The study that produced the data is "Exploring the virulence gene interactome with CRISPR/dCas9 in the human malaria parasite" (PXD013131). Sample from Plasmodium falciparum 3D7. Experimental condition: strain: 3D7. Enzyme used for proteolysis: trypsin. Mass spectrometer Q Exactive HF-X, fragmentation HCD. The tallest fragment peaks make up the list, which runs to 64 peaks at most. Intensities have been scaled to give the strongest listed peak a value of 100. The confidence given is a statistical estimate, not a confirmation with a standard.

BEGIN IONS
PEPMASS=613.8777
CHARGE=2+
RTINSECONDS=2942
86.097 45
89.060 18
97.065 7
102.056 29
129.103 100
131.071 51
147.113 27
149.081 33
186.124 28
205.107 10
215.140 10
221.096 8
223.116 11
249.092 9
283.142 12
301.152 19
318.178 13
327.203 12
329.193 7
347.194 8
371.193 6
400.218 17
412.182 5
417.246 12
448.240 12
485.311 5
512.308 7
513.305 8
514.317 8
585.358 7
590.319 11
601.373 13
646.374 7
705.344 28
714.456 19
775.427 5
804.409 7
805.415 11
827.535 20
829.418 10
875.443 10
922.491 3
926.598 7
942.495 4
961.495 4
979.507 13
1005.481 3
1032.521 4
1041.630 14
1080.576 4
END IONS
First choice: GKDVIIALVGNK (0.99)
Molecular formula: C55H99N15O16 | Theoretical neutral mass: 1225.7394 Da | Precursor mass error: +1.2 ppm | Explained intensity: 49% | Cleavages seen: 8 of 11 | Taxon: Plasmodium falciparum | Observed mass: 1225.741 Da | Order taken from the database: G1-K2, A7-L8, G10-N11
Peak identities: 86.10: immonium L/I, 129.10: y1-H2O, 147.11: y1, 186.12: b2, 283.14: b3-H2O, 301.15: b3, 318.18: y3, 400.22: b4, 417.25: y4, 485.31: a5, 512.31: y10-H2O++, 513.31: b5, 601.37: y6, 714.46: y7, 827.54: y8, 926.60: y9, 1041.63: y10
Looks chimeric with: TLKGETTTEAVDAATAEK (3+), giving 215.14: b2, 347.19: y3, 448.24: y4, 590.32: y6, 705.34: y7, 804.41: y8, 875.44: y9, 1032.52: b10